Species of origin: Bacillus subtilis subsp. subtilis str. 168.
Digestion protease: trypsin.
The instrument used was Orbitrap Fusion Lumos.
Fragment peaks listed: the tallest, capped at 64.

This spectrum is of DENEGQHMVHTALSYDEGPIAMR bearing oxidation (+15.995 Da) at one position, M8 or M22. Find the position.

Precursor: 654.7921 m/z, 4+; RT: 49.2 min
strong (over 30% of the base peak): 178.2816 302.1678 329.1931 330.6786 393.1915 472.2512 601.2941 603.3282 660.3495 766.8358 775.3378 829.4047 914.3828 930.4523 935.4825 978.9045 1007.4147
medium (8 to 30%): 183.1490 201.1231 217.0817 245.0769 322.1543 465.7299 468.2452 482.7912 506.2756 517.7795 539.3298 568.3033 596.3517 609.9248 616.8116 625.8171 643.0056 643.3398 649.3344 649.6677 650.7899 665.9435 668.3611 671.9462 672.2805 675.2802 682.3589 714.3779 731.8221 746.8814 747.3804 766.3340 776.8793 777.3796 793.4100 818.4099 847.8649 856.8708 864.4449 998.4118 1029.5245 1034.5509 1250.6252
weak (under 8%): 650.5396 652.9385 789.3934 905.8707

Evidence: y5²⁺ at 302.1678, y5 at 603.3282 and b16²⁺ at 914.3828. Fits M22. Does not fit M8. Position of the modification: M22. Written out: DENEGQHMVHTALSYDEGPIAM[+15.9949]R.

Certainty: 99%
Annotation: 322.1543 (y2); 393.1915 (y3); 506.2756 (y4); 603.3282 (y5); 302.1678 (y5²⁺); 660.3495 (y6); 330.6786 (y6²⁺); 789.3934 (y7); 245.0769 (b2); 675.2802 (b12²⁺); 731.8221 (b13²⁺); 775.3378 (b14²⁺); 856.8708 (b15²⁺); 914.3828 (b16²⁺); 609.9248 (b16³⁺); 978.9045 (b17²⁺); 652.9385 (b17³⁺); 1007.4147 (b18²⁺); 671.9462 (b18³⁺); 329.1931 (y3-CH4SO); 539.3298 (y5-CH4SO); 596.3517 (y6-CH4SO); 829.4047 (y15-H2O²⁺); 766.3340 (b14-H2O²⁺); 847.8649 (b15-H2O²⁺); 905.8707 (b16-NH3²⁺); 998.4118 (b18-H2O²⁺); 217.0817 (a2); 650.5396 (precursor-NH3⁴⁺); 201.1231 (int. LS); 650.7899 (precursor-NH3⁴⁺ M+1); 672.2805 (b18³⁺ M+1); 766.8358 (b14-H2O²⁺ M+1)